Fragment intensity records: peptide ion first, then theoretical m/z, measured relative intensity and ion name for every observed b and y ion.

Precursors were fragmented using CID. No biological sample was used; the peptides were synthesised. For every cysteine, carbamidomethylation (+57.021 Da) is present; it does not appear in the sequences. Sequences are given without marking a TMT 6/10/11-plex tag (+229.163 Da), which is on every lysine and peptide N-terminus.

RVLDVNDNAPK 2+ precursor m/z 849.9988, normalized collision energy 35
376.276	90	y1
386.271	60	b1
387.221	20	y5++
473.328	669	y2
485.340	20	b2
521.298	20	b7++
544.366	80	y3
578.320	20	b8++
598.424	70	b3
613.838	10	b9++
657.367	30	y10++
658.409	849	y4
662.365	20	b10++
713.451	999	b4
773.435	130	y5
812.519	50	b5
887.478	70	y6
926.562	50	b6
986.547	699	y7
1041.589	999	b7
1101.574	70	y8
1155.632	90	b8
1214.658	30	y9
1226.669	220	b9
1313.726	50	y10
1323.722	20	b10

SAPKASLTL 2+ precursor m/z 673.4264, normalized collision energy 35
233.150	10	y2
317.202	150	b1
388.239	180	b2
421.779	150	b4++
457.297	200	b5++
500.813	649	b6++
557.355	999	b7++
607.879	879	b8++
842.550	20	b4
861.561	20	y6
913.587	20	b5
958.613	430	y7
1000.619	20	b6
1029.651	170	y8
1113.703	30	b7

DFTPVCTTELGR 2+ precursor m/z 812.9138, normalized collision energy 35
345.224	649	y3
474.267	50	y4
492.266	370	b2
575.315	140	y5
593.313	669	b3
676.362	220	y6
690.366	20	b4
789.434	310	b5
836.393	130	y7
935.461	40	y8
949.465	110	b6
1032.514	999	y9
1050.513	50	b7
1133.562	270	y10
1151.560	40	b8
1280.630	509	y11
1393.687	50	b10
1450.708	90	b11

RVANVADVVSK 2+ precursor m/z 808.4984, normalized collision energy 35
376.276	110	y1
386.271	60	b1
463.308	220	y2
478.280	60	b7++
485.340	20	b2
527.814	20	b8++
556.377	20	b3
562.376	100	y3
577.348	20	b9++
620.864	10	b10++
661.445	949	y4
670.420	40	b4
769.488	60	b5
776.472	150	y5
840.525	60	b6
847.509	80	y6
946.577	40	y7
955.552	999	b7
1054.621	80	b8
1060.620	30	y8
1131.657	50	y9
1153.689	110	b9
1230.725	90	y10
1240.721	50	b10

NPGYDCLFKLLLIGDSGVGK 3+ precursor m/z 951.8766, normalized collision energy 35
344.213	138	b1
376.276	138	y1
433.297	138	y2
441.266	34	b2
498.287	34	b3
589.387	138	y4
650.906	69	y11++
661.351	34	b4
676.419	448	y5
776.378	276	b5
777.413	344	b9++
791.446	103	y6
833.955	413	b10++
848.468	586	y7
890.497	999	b11++
903.069	138	y13++
936.408	103	b6
961.552	207	y8
1003.581	689	b13++
1032.092	138	b14++
1039.626	276	y15++
1049.492	69	b7
1074.636	241	y9
1089.605	655	b15++
1133.121	103	b16++
1161.632	138	b17++
1178.671	103	y17++
1187.720	207	y10
1196.561	69	b8
1207.182	69	y18++
1211.166	241	b18++
1239.677	69	b19++
1255.708	586	y19++
1300.804	69	y11